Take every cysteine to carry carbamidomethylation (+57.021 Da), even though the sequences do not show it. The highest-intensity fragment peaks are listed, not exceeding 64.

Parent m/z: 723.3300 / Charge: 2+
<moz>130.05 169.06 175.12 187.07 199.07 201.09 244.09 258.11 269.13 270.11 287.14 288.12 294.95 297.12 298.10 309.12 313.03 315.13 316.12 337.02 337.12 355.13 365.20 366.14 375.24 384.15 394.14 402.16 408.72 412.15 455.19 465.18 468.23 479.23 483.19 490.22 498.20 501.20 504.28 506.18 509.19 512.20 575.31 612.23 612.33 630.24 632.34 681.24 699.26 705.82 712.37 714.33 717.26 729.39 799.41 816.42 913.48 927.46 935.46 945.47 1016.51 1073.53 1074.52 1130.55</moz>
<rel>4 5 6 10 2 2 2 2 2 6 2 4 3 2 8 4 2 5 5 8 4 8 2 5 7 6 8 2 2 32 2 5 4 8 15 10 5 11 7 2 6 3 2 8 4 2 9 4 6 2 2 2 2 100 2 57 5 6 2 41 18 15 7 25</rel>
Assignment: EGEGGAESPGAESLR, 99%
Chemical formula: C57H92N18O26
Explained intensity: 75%
Organism: Homo sapiens
Labelled peaks: 729.39 = y7 | 816.42 = y8 | 945.47 = y9 | 412.15 = b5-H2O | 1130.55 = y12 | 1016.51 = y10 | 483.19 = b6-H2O | 1073.53 = y11 | 187.07 = b2 | 632.34 = y6 | 612.23 = b7-H2O | 355.13 = b4-H2O | 298.10 = b3-H2O | 375.24 = y3 | 504.28 = y4 | 699.26 = b8-H2O | 175.12 = y1 | 927.46 = y9-H2O | 315.13 = int EGGA | 169.06 = b2-H2O | 316.12 = b3 | 288.12 = a3 | 575.31 = y5 | 365.20 = y7^2 | 717.26 = b8 | 244.09 = int GEG | 714.33 = precursor-H2O^2 | 201.09 = int AE | 712.37 = y7-NH3 | 258.11 = int GAE | 408.72 = y8^2 | 630.24 = b7

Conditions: The sample analysed here came from Homo sapiens. Acquired with HCD fragmentation.